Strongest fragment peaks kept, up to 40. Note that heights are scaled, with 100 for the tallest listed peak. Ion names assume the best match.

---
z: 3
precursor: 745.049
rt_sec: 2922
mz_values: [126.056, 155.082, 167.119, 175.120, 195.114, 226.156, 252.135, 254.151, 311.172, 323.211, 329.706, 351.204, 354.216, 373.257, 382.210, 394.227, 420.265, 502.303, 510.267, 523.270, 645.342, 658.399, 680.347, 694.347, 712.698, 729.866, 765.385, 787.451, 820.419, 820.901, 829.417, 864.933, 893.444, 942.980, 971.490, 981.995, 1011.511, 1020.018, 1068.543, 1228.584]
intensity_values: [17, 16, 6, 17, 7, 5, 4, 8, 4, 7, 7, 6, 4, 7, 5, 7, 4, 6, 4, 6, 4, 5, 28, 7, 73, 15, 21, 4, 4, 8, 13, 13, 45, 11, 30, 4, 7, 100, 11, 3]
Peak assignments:
  175.120 y1
  373.257 y3
  502.303 y4
  658.399 y5
  329.706 y5²⁺
  787.451 y6
  394.227 y6²⁺
  523.270 y8²⁺
  694.347 y12²⁺
  729.866 y13²⁺
  765.385 y14²⁺
  829.417 y15²⁺
  864.933 y16²⁺
  893.444 y17²⁺
  942.980 y18²⁺
  971.490 y19²⁺
  1020.018 y20²⁺
  680.347 y20³⁺
  1068.543 y21²⁺
  712.698 y21³⁺
  195.114 b2
  1228.584 y10-NH3
  820.901 y15-NH3²⁺
  1011.511 y20-NH3²⁺
  167.119 a2
  155.082 PG internal
  252.135 PPG internal
  254.151 PGV internal
  311.172 PGVG internal
  351.204 PPGV internal
  382.210 PGVGA internal
  510.267 PGVGAQ internal
What it could be: {"PPPGVGAQAAAAAEEEEREVVR": 0.99}
Modified residues: none
Elemental formula: C94H153N29O34
Matched intensity: 91%
Protein: TBC1 domain family member 25 (TBC1D25, Q3MII6)
Position in protein: 16-37
Measured neutral mass: 2232.125 Da

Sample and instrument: The sample under study is from Homo sapiens. Fragmentation method: HCD.